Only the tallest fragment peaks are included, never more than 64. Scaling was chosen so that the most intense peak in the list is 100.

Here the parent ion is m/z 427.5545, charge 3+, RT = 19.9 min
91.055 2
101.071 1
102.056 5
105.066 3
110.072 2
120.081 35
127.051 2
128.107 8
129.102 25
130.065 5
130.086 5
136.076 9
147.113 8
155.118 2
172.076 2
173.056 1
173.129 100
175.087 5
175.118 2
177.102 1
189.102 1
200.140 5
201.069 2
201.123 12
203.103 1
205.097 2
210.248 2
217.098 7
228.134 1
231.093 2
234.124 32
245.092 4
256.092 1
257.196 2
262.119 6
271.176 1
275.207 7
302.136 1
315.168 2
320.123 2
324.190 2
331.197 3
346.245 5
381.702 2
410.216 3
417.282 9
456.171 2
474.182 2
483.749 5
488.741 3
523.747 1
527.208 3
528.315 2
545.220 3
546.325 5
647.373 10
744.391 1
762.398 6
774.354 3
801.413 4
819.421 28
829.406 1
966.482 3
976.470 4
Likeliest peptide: SINFGDTEAAKK, 0.99
Modified residues: none
Calculated monoisotopic mass: 1279.6408 Da
Mass error: +0.7 ppm
Intensity explained: 80%
Backbone bonds with an ion: 10 of 11
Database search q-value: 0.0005
Observed mass: 1279.642 Da
Peptide ends: one end was not made by the enzyme
Stretches of unproven order: S1-I2
Ion assignments:
| m/z | ion |
|---|---|
| 147.113 | y(1) |
| 275.207 | y(2) |
| 346.245 | y(3) |
| 417.282 | y(4) |
| 546.325 | y(5) |
| 647.373 | y(6) |
| 324.190 | y(6)(2+) |
| 762.398 | y(7) |
| 381.702 | y(7)(2+) |
| 819.421 | y(8) |
| 410.216 | y(8)(2+) |
| 966.482 | y(9) |
| 483.749 | y(9)(2+) |
| 201.123 | b(2) |
| 315.168 | b(3) |
| 129.102 | y(1)-H2O |
| 130.086 | y(1)-NH3 |
| 257.196 | y(2)-H2O |
| 528.315 | y(5)-H2O |
| 744.391 | y(7)-H2O |
| 801.413 | y(8)-H2O |
| 173.129 | a(2) |
| 173.056 | int GD |
| 177.102 | int FG-CO |
| 200.140 | int AK |
| 205.097 | int FG |
| 228.134 | int IN |
| 234.124 | int NF-CO |
| 262.119 | int NF |
| 271.176 | int AAK |
| 302.136 | int TEA |
| 320.123 | int FGD |
| 102.056 | immonium E |
| 120.081 | immonium F |

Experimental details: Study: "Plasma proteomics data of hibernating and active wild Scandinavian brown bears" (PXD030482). Source species: Ursus arctos arctos. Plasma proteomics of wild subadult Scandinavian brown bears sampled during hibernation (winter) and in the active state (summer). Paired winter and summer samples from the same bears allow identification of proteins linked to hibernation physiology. Sample conditions: material: blood plasma (EDTA); extract: 50K MWCO filter permeate. For digestion, trypsin was used. Spectra were acquired by HCD fragmentation; the instrument was Q Exactive HF.